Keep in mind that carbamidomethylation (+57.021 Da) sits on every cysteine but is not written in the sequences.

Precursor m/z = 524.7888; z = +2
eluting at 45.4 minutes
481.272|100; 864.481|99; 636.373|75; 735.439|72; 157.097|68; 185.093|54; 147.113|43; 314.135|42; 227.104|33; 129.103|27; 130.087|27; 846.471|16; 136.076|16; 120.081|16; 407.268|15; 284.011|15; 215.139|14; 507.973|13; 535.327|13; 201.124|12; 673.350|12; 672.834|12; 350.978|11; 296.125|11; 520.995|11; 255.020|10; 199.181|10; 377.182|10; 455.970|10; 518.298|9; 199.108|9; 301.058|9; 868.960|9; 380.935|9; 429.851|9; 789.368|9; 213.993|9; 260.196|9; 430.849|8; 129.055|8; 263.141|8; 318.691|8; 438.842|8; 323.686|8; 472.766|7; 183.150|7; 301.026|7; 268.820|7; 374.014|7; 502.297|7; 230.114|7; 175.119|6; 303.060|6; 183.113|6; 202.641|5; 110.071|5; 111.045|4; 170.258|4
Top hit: SPEVTQFIK
Estimated confidence: confident
Other candidates: none found
PTMs: none | Elemental formula: C48H77N11O15 | Error: +2.8 ppm | Explained intensity: 74% | Bond coverage: 8 of 8 | Organism: Homo sapiens | Residues the ladder does not order: none
Fragment matches:
- F immonium, 120.081
- y(1)-H2O, 129.103
- y(1)-NH3, 130.087
- y(1), 147.113
- a(2), 157.097
- VT-H2O internal, 183.113
- b(2), 185.093
- PE-CO internal, 199.108
- VT internal, 201.124
- PE internal, 227.104
- TQ internal, 230.114
- y(2), 260.196
- b(3)-H2O, 296.125
- b(3), 314.135
- y(5) 2+, 318.691
- TQF internal, 377.182
- y(3), 407.268
- y(8)-NH3 2+, 472.766
- y(8) 2+, 481.272
- y(4)-NH3, 518.298
- y(4), 535.327
- y(5), 636.373
- y(6), 735.439
- b(7), 789.368
- y(7)-H2O, 846.471
- y(7), 864.481

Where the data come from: The sample was prepared from Homo sapiens. Which fragmentation method? HCD.